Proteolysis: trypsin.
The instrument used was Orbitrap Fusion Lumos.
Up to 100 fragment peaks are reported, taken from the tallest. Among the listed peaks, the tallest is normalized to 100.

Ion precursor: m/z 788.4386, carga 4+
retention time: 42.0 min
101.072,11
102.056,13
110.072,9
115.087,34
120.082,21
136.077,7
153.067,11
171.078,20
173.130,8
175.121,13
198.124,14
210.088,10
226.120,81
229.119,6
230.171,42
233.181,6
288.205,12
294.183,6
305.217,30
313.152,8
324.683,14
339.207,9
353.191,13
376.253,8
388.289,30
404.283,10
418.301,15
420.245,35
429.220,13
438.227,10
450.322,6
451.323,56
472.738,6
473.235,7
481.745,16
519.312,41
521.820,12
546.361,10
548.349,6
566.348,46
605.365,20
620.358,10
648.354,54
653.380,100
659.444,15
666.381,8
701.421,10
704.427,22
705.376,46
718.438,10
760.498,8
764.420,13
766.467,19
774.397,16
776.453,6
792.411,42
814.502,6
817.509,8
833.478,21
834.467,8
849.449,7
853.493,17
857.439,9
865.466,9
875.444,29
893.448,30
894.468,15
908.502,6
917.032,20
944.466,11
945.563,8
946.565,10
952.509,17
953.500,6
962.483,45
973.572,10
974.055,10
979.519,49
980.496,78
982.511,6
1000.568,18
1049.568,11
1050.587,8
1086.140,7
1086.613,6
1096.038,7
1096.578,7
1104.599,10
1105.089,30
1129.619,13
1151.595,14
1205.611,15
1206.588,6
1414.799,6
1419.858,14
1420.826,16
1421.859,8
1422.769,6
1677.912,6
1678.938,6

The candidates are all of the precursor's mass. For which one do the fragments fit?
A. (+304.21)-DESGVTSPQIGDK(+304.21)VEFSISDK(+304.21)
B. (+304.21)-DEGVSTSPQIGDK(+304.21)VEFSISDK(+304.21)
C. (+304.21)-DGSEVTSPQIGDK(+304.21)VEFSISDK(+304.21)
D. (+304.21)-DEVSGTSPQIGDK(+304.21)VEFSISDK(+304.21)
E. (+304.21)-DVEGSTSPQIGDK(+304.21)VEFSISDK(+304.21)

E

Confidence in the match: 90%
Ions assigned:
101.07,Imm-Q
102.06,Imm-E
120.08,Imm-F
198.12,int PQ-CO
226.12,int PQ
229.12,int VE
305.22,intact tag
313.15,int SPQ
339.21,int PQI
420.25,b1
451.32,y1
519.31,b2
566.35,y2
605.37,int GDK(+304.21)
620.36,a3
648.35,b3
653.38,y3
704.43,int GDK(+304.21)V
705.38,b4
766.47,y4
774.40,b5-H2O
776.45,int DK(+304.21)VE
792.41,b5
853.49,y5
865.47,a6
875.44,b6-H2O
893.45,b6
908.50,y11-NH3^2+
917.03,y11^2+
953.50,b13-NH3^2+
962.48,b7-H2O
973.57,y12^2+
980.50,b7
1000.57,y6
1129.62,y7
1205.61,b9